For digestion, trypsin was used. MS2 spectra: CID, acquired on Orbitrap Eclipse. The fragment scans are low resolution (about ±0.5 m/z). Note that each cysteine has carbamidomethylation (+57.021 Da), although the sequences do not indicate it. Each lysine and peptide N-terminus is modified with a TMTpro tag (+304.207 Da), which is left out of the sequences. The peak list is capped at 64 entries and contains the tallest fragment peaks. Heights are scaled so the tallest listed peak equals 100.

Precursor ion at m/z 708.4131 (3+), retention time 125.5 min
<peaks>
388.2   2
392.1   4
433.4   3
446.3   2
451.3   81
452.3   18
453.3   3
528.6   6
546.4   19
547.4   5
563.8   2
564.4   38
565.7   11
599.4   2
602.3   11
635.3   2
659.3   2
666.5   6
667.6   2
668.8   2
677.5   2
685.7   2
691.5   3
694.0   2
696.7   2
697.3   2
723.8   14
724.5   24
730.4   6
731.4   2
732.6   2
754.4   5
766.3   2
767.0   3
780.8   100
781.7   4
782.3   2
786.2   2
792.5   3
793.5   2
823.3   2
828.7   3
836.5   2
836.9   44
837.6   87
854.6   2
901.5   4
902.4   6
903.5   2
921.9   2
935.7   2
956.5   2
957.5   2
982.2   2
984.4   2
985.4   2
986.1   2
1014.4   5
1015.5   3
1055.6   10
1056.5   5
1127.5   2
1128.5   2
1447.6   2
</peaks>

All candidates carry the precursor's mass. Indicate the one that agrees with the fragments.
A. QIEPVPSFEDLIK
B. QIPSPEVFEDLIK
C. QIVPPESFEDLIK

(B)
b and y ions with a match: 9 for A, 11 for B and 9 for C.

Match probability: 99%
Ion assignments:
m/z 451.3: y1
m/z 452.3: y1 isotope
m/z 546.4: b2
m/z 564.4: y2
m/z 602.3: b8^2
m/z 666.5: b9^2
m/z 723.8: b10^2
m/z 730.4: b4
m/z 731.4: b4 isotope
m/z 780.8: b11^2
m/z 792.5: y4
m/z 793.5: y4 isotope
m/z 836.9: b12^2
m/z 956.5: b6
m/z 1055.6: b7
m/z 1056.5: b7 isotope